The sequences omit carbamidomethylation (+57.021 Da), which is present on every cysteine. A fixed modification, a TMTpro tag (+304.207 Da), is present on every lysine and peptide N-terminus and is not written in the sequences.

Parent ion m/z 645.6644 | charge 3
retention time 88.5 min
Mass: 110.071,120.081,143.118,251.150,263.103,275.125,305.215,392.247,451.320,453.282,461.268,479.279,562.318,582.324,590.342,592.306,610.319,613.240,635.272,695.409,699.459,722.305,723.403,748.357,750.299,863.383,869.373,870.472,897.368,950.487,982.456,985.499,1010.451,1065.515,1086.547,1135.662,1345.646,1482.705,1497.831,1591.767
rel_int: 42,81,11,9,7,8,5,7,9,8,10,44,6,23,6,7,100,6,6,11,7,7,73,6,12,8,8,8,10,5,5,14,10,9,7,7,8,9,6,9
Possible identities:
1. SSMLFDTMQHHLAL | very high, 99%
Modifications: only the fixed ones; Formula: C79[13C]7H136N20[15N]2O24S2; Precursor error: -0.1 ppm; Matched intensity: 79%; Backbone bonds with an ion: 9 of 13; Organism: Rattus norvegicus; Observed mass: 1933.971 Da; Termini: one end was not made by the enzyme; Order taken from the database: M8-Q9, H11-L14
Assignments:
110.071 → imm(H)
120.081 → imm(F)
251.150 → internal HL
263.103 → internal FD
275.125 → internal HH
305.215 → cleaved tag
392.247 → b1
453.282 → y4
461.268 → b2-H2O
479.279 → b2
582.324 → a3
590.342 → y5
592.306 → b3-H2O
610.319 → b3
695.409 → a4
723.403 → b4
870.472 → b5
950.487 → y8
985.499 → b6
1065.515 → y9
1086.547 → b7
1345.646 → b9
1482.705 → b10

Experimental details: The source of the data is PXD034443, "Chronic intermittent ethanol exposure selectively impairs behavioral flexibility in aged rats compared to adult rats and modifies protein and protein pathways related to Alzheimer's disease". Species of origin: Rattus norvegicus. Conditions of this sample: material: hippocampus; time: young adult (8 weeks old at start); tmt mix: ethanol gavage and water gavage rats; fraction: 9. The sample was digested using trypsin. Instrument used: Q Exactive HF.